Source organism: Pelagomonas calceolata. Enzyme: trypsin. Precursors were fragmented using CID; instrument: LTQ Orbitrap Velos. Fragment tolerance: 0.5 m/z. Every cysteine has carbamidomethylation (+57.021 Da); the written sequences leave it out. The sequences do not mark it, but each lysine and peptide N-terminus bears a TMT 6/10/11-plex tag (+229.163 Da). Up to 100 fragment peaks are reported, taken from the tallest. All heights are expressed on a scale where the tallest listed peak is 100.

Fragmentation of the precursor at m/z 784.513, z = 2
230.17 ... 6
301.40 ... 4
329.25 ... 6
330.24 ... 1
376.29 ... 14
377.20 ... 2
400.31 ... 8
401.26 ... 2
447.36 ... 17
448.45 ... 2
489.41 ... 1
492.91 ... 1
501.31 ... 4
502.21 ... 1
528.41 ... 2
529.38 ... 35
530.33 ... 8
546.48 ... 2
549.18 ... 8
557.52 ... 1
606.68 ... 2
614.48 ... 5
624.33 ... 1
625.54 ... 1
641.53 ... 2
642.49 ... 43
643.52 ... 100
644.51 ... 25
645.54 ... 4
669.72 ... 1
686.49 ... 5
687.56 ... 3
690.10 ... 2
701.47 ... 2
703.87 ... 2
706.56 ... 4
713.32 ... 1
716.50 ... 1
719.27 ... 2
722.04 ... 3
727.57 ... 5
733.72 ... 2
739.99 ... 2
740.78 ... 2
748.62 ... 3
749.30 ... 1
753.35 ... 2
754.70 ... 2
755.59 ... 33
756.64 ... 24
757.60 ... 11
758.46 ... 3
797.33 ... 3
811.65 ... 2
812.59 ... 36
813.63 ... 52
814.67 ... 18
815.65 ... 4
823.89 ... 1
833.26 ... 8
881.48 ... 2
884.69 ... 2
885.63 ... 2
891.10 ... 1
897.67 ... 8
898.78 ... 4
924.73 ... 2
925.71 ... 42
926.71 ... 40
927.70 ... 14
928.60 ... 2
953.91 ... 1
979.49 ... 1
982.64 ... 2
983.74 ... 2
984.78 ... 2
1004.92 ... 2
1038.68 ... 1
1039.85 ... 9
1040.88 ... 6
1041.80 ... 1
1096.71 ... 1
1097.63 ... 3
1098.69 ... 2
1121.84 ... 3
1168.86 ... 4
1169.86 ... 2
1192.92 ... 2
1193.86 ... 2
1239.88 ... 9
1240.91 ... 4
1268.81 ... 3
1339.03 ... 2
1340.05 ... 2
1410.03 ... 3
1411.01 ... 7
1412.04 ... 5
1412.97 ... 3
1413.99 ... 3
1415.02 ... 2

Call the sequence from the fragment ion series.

A precursor at m/z 784.513 with charge 2+ means a neutral mass of 1567.011 Da.

The y ladder begins at 19.018 (water plus a proton) and is read from the C-terminus:
y1 376.29: +357.27 = K(+229.16)
y2 447.36: +71.07 = A
y4 643.52: +196.16 = a gap that may be P + V (this step gives no order)
y5 756.64: +113.12 = L/I
y6 813.63: +56.99 = G
y7 926.71: +113.08 = L/I
y8 1039.85: +113.14 = L/I
y9 1168.86: +129.01 = E
y10 1239.88: +71.02 = A
Final y -> MH+: 328.14 = V with the terminal +229.16

b series, read from the N-terminus, starting from a proton (1.007):
b1 329.25: +328.24 = V with the terminal +229.16
b2 400.31: +71.06 = A
b3 529.38: +129.07 = E
b4 642.49: +113.11 = L/I
b5 755.59: +113.10 = L/I
b6 812.59: +57.00 = G
b7 925.71: +113.12 = L/I
b9 1121.84: +196.13 = a gap that may be P + V (this step gives no order)
b10 1192.92: +71.08 = A
(MH+ - H2O) less the final b ion: 357.09 = K(+229.16)

Partial sequence: VAELLGL{196.13}AK. L = Leu or Ile.

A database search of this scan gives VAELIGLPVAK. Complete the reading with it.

The gap of 196.13 is PV, calculated 196.121.
The whole peptide comes to 1567.011 Da, against 1567.011 measured.

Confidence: 0.99
Identified fragments:
| m/z | ion |
|---|---|
| 376.29 | y1 |
| 447.36 | y2 |
| 643.52 | y4 |
| 756.64 | y5 |
| 813.63 | y6 |
| 926.71 | y7 |
| 1039.85 | y8 |
| 1168.86 | y9 |
| 1239.88 | y10 |
| 329.25 | b1 |
| 400.31 | b2 |
| 529.38 | b3 |
| 642.49 | b4 |
| 755.59 | b5 |
| 812.59 | b6 |
| 925.71 | b7 |
| 1121.84 | b9 |
| 1192.92 | b10 |
| 528.41 | y3-18 |
| 301.40 | a1 |
| 501.31 | a3 |
| 614.48 | a4 |
| 727.57 | a5 |
| 897.67 | a7 |
| 377.20 | y1 iso1 |
| 401.26 | b2 iso1 |
| 448.45 | y2 iso1 |
| 530.33 | b3 iso1 |
| 644.51 | y4 iso1 |
| 757.60 | y5 iso1 |
| 814.67 | y6 iso1 |
| 927.70 | y7 iso1 |
| 1040.88 | y8 iso1 |
| 1169.86 | y9 iso1 |
| 1193.86 | b10 iso1 |
| 1240.91 | y10 iso1 |